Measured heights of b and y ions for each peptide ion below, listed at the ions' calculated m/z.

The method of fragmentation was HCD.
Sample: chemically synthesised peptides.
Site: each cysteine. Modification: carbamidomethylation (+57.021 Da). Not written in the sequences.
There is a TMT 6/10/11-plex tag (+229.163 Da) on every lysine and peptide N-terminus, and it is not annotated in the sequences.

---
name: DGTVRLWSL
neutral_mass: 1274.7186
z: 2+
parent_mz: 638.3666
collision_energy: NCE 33
ms2:
  132.102: 10  # y1+
  219.134: 60  # y2+
  345.197: 999  # b1+
  379.722: 130  # b5++
  405.213: 20  # y3+
  436.264: 40  # b6++
  503.266: 30  # b3+
  529.303: 80  # b7++
  572.819: 90  # b8++
  602.335: 40  # b4+
  674.398: 10  # y5+
  931.536: 589  # y8+

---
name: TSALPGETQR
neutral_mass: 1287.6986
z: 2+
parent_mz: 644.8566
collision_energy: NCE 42
ms2:
  175.119: 789  # y1+
  303.178: 120  # y2+
  331.218: 280  # b1+
  404.225: 360  # y3+
  418.250: 420  # b2+
  489.287: 999  # b3+
  533.268: 20  # y4+
  590.289: 30  # y5+
  602.371: 709  # b4+
  687.342: 280  # y6+
  699.424: 10  # b5+
  756.445: 70  # b6+
  800.426: 50  # y7+
  871.463: 50  # y8+
  885.488: 70  # b7+
  958.495: 80  # y9+
  986.536: 10  # b8+

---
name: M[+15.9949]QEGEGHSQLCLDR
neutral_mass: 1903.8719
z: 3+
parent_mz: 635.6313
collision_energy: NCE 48
ms2:
  175.119: 999  # y1+
  290.146: 80  # y2+
  377.206: 110  # b1+
  403.230: 130  # y3+
  505.264: 130  # b2+
  507.729: 20  # b7++
  514.751: 40  # y8++
  563.261: 250  # y4+
  634.307: 50  # b3+
  676.345: 210  # y5+
  691.328: 60  # b4+
  804.403: 160  # y6+
  820.371: 60  # b5+
  877.392: 80  # b6+
  891.435: 440  # y7+
  1028.494: 30  # y8+
  1085.516: 40  # y9+

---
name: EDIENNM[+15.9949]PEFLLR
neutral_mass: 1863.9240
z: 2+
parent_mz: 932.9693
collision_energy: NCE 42
ms2:
  175.119: 549  # y1+
  288.203: 80  # y2+
  359.213: 260  # b1+
  401.287: 50  # y3+
  474.240: 999  # b2+
  548.355: 240  # y4+
  587.324: 200  # b3+
  716.366: 220  # b4+
  774.451: 150  # y6+
  830.409: 180  # b5+
  944.452: 150  # b6+

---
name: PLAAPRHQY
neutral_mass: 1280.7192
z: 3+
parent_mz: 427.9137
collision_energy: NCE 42
ms2:
  182.081: 160  # y1+
  310.140: 10  # y2+
  327.223: 80  # b1+
  418.271: 290  # b6++
  440.307: 999  # b2+
  447.199: 60  # y3+
  486.801: 20  # b7++
  511.344: 799  # b3+
  582.381: 350  # b4+
  603.300: 30  # y4+
  700.353: 180  # y5+
  771.390: 40  # y6+
  835.535: 40  # b6+
  842.427: 40  # y7+
  955.511: 20  # y8+

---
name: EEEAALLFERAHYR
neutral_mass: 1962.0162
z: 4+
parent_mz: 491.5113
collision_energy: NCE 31
ms2:
  175.119: 80  # y1+
  338.182: 20  # y2+
  351.693: 60  # y5++
  359.213: 50  # b1+
  364.530: 30  # y8+++
  402.224: 20  # y9+++
  416.215: 60  # y6++
  475.241: 10  # y3+
  488.255: 210  # b2+
  489.749: 689  # y7++
  546.291: 999  # y8++
  602.833: 669  # y9++
  617.298: 480  # b3+
  638.352: 460  # y10++
  673.870: 150  # y11++
  688.335: 470  # b4+
  738.391: 10  # y12++
  759.372: 460  # b5+
  872.456: 130  # b6+

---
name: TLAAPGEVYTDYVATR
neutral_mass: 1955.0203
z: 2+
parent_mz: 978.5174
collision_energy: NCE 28
ms2:
  175.119: 110  # y1+
  276.167: 10  # y2+
  331.218: 260  # b1+
  347.204: 30  # y3+
  444.302: 300  # b2+
  515.339: 559  # b3+
  586.376: 999  # b4+
  609.336: 500  # y5+
  685.833: 30  # y12++
  724.362: 20  # y6+
  740.450: 20  # b6+
  825.410: 20  # y7+
  869.493: 90  # b7+
  968.561: 90  # b8+
  988.473: 50  # y8+
  1087.542: 60  # y9+
  1131.625: 20  # b9+
  1273.606: 40  # y11+
  1347.699: 160  # b11+
  1370.659: 460  # y12+
  1441.696: 130  # y13+
  1512.733: 90  # y14+
  1609.831: 20  # b13+
  1625.817: 30  # y15+

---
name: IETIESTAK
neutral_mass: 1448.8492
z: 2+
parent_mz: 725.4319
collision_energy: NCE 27
ms2:
  343.254: 999  # b1+
  376.276: 879  # y1+
  447.313: 170  # y2+
  472.297: 589  # b2+
  548.361: 230  # y3+
  573.345: 430  # b3+
  635.393: 619  # y4+
  686.429: 450  # b4+
  764.435: 619  # y5+
  815.471: 579  # b5+
  877.519: 340  # y6+
  902.503: 150  # b6+
  978.567: 480  # y7+
  1074.588: 220  # b8+
  1107.609: 599  # y8+